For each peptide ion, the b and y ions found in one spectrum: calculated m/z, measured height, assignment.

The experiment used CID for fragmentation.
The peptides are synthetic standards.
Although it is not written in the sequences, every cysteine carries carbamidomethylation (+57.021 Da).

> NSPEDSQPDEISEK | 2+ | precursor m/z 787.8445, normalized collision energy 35
(363.187; 40) [y3]
(476.271; 30) [y4]
(543.205; 20) [b5]
(605.314; 10) [y5]
(630.237; 20) [b6]
(687.307; 999) [y12++]
(730.823; 50) [y13++]
(758.295; 80) [b7]
(817.394; 280) [y7]
(945.452; 40) [y8]
(1032.484; 70) [y9]
(1099.417; 10) [b10]
(1147.511; 40) [y10]
(1212.501; 30) [b11]
(1373.607; 50) [y12]

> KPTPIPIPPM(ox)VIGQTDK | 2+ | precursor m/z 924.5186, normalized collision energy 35
(327.203; 63) [b3]
(363.187; 79) [y3]
(454.231; 16) [y8++]
(491.246; 48) [y4]
(502.758; 16) [y9++]
(537.340; 238) [b5]
(544.812; 32) [b10++]
(548.267; 238) [y5]
(551.284; 270) [y10++]
(607.826; 48) [y11++]
(634.392; 32) [b6]
(650.888; 48) [b12++]
(656.352; 127) [y12++]
(661.352; 190) [y6]
(679.399; 48) [b13++]
(712.895; 63) [y13++]
(743.429; 48) [b14++]
(747.476; 967) [b7]
(760.420; 127) [y7]
(761.421; 206) [y14++]
(793.952; 127) [b15++]
(811.945; 380) [y15++]
(844.529; 63) [b8]
(851.466; 428) [b16++]
(860.471; 270) [y16++]
(907.455; 460) [y8]
(1004.508; 48) [y9]
(1088.617; 32) [b10]
(1101.561; 999) [y10]
(1187.686; 143) [b11]
(1214.645; 619) [y11]
(1300.770; 238) [b12]
(1311.698; 729) [y12]
(1357.791; 79) [b13]
(1485.850; 63) [b14]
(1521.834; 317) [y14]
(1586.897; 32) [b15]
(1622.882; 63) [y15]
(1701.924; 79) [b16]

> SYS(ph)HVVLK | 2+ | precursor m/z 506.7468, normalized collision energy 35
(251.103; 10) [b2]
(260.197; 30) [y2]
(359.265; 30) [y3]
(381.699; 20) [y6++]
(458.334; 999) [y4]
(595.393; 30) [y5]
(654.228; 20) [b5]
(753.297; 30) [b6]
(762.391; 30) [y6]
(866.381; 20) [b7]

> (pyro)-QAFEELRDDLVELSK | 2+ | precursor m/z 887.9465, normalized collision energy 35
(330.145; 30) [b3]
(347.229; 180) [y3]
(429.211; 10) [b7++]
(459.187; 50) [b4]
(476.271; 220) [y4]
(537.793; 10) [y9++]
(544.238; 30) [b9++]
(575.340; 80) [y5]
(588.230; 50) [b5]
(594.335; 250) [y10++]
(600.780; 60) [b10++]
(650.314; 80) [b11++]
(658.856; 190) [y11++]
(688.424; 350) [y6]
(701.314; 30) [b6]
(714.836; 20) [b12++]
(723.378; 30) [y12++]
(796.912; 50) [y13++]
(803.451; 160) [y7]
(814.894; 50) [b14++]
(857.415; 110) [b7]
(918.478; 80) [y8]
(972.442; 230) [b8]
(1074.579; 50) [y9]
(1087.469; 879) [b9]
(1187.663; 40) [y10]
(1200.553; 709) [b10]
(1299.622; 729) [b11]
(1316.706; 20) [y11]
(1428.664; 999) [b12]
(1541.748; 519) [b13]
(1628.780; 210) [b14]